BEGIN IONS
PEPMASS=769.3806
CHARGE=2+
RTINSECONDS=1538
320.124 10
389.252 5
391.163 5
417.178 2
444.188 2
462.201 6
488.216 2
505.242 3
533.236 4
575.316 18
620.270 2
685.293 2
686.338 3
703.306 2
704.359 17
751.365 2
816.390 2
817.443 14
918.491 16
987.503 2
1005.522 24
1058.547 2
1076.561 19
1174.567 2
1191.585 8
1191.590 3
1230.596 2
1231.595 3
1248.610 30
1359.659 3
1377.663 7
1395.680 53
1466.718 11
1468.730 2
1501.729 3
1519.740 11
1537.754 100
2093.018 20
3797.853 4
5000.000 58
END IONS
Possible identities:
1. AAFGDASTLEGENKK | 99%
Formula: C65H104N18O25
Monoisotopic mass: 1536.7420 Da
Error: +3.0 ppm
Share of listed intensity explained: 76%
Protein match: General stress protein FMN-binding split barrel domain-containing protein (QVE165_LOCUS1813, A0A813PN89)
Residues: 151-165
Neutral mass: 1536.747 Da
Stretches of unproven order: G11-E12, N13-K15
Ions assigned:
389.25,y3
575.32,y5
704.36,y6
817.44,y7
918.49,y8
1005.52,y9
1076.56,y10
1191.59,y11
1248.61,y12
1395.68,y13
1466.72,y14
462.20,b5
533.24,b6
620.27,b7
1058.55,y10-H2O
1174.57,y11-NH3
1230.60,y12-H2O
1377.66,y13-H2O
444.19,b5-H2O
703.31,b8-H2O
816.39,b9-H2O
505.24,a6
1537.75,precursor
320.12,internal FGD
391.16,internal AFGD
1231.60,y12-H2O 13C

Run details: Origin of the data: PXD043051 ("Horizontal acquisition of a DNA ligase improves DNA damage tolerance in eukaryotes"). organism=Adineta vaga. Conditions of this sample: material: whole animal soluble protein extract. Digestion was done with trypsin. Run on timsTOF Pro.